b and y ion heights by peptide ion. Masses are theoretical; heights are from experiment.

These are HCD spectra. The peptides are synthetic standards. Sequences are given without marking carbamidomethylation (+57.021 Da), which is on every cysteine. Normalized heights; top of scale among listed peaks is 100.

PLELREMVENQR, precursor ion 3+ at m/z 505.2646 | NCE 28
[175.119, 2] = y1
[211.144, 11] = b2
[273.635, 1] = y4++
[303.178, 1] = y2
[305.190, 1] = b5++
[323.169, 1] = y5++
[340.187, 3] = b3
[369.711, 2] = b6++
[417.220, 4] = y3
[435.231, 3] = b7++
[453.271, 1] = b4
[484.765, 2] = b8++
[531.261, 3] = y8++
[546.263, 8] = y4
[549.287, 1] = b9++
[587.803, 22] = y9++
[606.308, 1] = b10++
[645.331, 4] = y5
[652.325, 100] = y10++
[708.867, 85] = y11++
[738.414, 1] = b6
[776.372, 1] = y6
[869.455, 2] = b7
[905.415, 1] = y7
[968.523, 1] = b8
[1097.566, 1] = b9

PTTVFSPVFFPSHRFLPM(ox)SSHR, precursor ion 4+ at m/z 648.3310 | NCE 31
[175.119, 8] = y1
[199.108, 11] = b2
[200.109, 1] = y3++
[300.155, 4] = b3
[399.224, 6] = b4
[428.552, 1] = y10+++
[457.563, 1] = y11+++
[489.914, 25] = y12+++
[538.937, 7] = y13+++
[546.292, 7] = b5
[583.303, 2] = b15+++
[587.960, 2] = y14+++
[620.998, 2] = b16+++
[633.324, 18] = b6
[642.325, 6] = y10++
[653.333, 18] = y16+++
[682.344, 5] = y17+++
[685.841, 11] = y11++
[702.361, 36] = b18+++
[731.367, 5] = y18+++
[731.371, 5] = b19+++
[734.367, 100] = y12++
[807.902, 25] = y13++
[829.445, 16] = b8
[843.414, 1] = y7
[881.436, 33] = y14++
[930.970, 5] = y15++
[976.514, 6] = b9
[979.496, 14] = y16++
[1023.012, 5] = y17++
[1096.547, 6] = y18++
[1096.553, 6] = b19++

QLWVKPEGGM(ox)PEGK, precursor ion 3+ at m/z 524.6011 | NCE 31
[147.113, 14] = y1
[204.134, 46] = y2
[215.618, 6] = y4++
[242.150, 17] = b2
[289.136, 2] = y5++
[317.647, 1] = y6++
[333.177, 3] = y3
[346.158, 1] = y7++
[428.229, 7] = b3
[430.230, 52] = y4
[459.205, 83] = y9++
[498.269, 10] = b9++
[523.253, 100] = y10++
[527.298, 1] = b4
[572.787, 29] = y11++
[577.265, 3] = y5
[665.827, 60] = y12++
[691.308, 25] = y7
[713.345, 2] = b13++
[722.369, 9] = y13++
[820.351, 11] = y8
[917.403, 86] = y9
[1045.498, 7] = y10
[1144.567, 1] = y11

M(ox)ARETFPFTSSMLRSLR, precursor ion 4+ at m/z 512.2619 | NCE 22
[175.119, 1] = y1
[303.139, 3] = b5++
[350.862, 1] = y9+++
[376.673, 7] = b6++
[425.200, 7] = b7++
[431.750, 1] = y7++
[432.236, 94] = y11+++
[475.266, 8] = y8++
[481.259, 1] = y12+++
[525.790, 37] = y9++
[599.324, 25] = y10++
[605.271, 17] = b5
[647.850, 100] = y11++
[752.340, 49] = b6

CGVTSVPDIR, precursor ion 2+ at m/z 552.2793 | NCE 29
[175.119, 5] = y1
[218.059, 43] = b2
[288.203, 23] = y2
[317.128, 58] = b3
[403.230, 1] = y3
[418.175, 7] = b4
[500.283, 56] = y4
[505.208, 2] = b5
[599.351, 16] = y5
[604.276, 1] = b6
[686.383, 42] = y6
[787.431, 100] = y7
[886.499, 16] = y8
[943.521, 8] = y9